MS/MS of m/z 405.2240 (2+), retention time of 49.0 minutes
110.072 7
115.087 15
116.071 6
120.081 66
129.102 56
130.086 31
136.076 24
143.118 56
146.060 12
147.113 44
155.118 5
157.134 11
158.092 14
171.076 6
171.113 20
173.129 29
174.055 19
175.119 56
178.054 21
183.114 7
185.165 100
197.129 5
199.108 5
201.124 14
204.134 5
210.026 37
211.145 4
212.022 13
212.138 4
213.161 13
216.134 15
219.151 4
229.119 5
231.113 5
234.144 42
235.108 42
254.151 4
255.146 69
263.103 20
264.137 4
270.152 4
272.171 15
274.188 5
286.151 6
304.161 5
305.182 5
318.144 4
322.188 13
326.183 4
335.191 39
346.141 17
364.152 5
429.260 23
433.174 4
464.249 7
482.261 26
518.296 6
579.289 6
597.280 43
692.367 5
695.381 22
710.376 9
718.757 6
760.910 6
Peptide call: VLDFTSK
Match confidence: confident
Modifications: none
Theoretical neutral mass: 808.4331 Da
Intensity explained: 43%
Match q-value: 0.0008
From protein: Putative tomosyn (A0A4D5REV9)
Ion assignments:
- 120.081: immonium F
- 129.102: y1-H2O
- 130.086: y1-NH3
- 147.113: y1
- 185.165: a2
- 213.161: b2
- 216.134: y2-H2O
- 234.144: y2
- 335.191: y3
- 346.141: internal DFT-H2O
- 364.152: internal DFT
- 464.249: y4-H2O
- 482.261: y4
- 597.280: y5
- 692.367: y6-H2O
- 710.376: y6

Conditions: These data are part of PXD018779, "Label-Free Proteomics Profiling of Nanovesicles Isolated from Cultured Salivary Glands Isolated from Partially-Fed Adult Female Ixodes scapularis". Sample species: Ixodes scapularis. The sample: material: salivary gland extracellular vesicles; time: partially fed adult female, 24 hours ex vivo culture; medium: L15C300 vesicle-free medium; extract: sucrose gradient vesicle fraction. Digestion protease: trypsin. Which instrument? Q Exactive HF.